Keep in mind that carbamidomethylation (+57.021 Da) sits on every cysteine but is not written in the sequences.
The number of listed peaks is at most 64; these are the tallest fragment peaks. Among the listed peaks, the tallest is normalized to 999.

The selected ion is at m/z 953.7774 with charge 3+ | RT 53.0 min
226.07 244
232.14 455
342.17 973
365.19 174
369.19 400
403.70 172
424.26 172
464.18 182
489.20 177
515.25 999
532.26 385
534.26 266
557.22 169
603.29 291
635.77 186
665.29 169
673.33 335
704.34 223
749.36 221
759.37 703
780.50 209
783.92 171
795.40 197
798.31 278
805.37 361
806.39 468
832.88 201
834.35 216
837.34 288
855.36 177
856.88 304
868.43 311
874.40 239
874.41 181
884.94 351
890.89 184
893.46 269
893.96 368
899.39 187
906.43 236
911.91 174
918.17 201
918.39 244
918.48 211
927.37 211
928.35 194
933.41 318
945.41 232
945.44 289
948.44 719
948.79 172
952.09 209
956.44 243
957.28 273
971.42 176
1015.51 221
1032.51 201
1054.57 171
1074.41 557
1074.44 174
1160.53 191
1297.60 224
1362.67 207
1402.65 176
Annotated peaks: 369.19: y3; 464.18: b8++; 515.25: y9-NH3++; 532.26: y4; 603.29: y5; 635.77: b11++; 673.33: y12-NH3++; 704.34: y6; 795.40: y14++; 798.31: b7; 805.37: y7; 856.88: b15++; 884.94: y16-NH3++; 893.46: y16++; 893.96: y16++ isotope; 918.48: y8; 927.37: b8; 971.42: b17++; 1074.44: b9; 1362.67: y12
Best match: [Acetyl]-AHSQNSMEFPVNINTTQITTAYGHR (prob. 90%)
Elemental formula: C122H187N37O41S
Calculated monoisotopic mass: 2858.3406 Da
Share of listed intensity explained: 34%
Measured neutral mass: 2858.310 Da

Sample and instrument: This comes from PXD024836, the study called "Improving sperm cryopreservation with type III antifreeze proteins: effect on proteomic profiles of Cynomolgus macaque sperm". Conditions of this sample: organism: Macaca fascicularis; material: sperm. The sample was digested using trypsin. The instrument used was timsTOF Pro.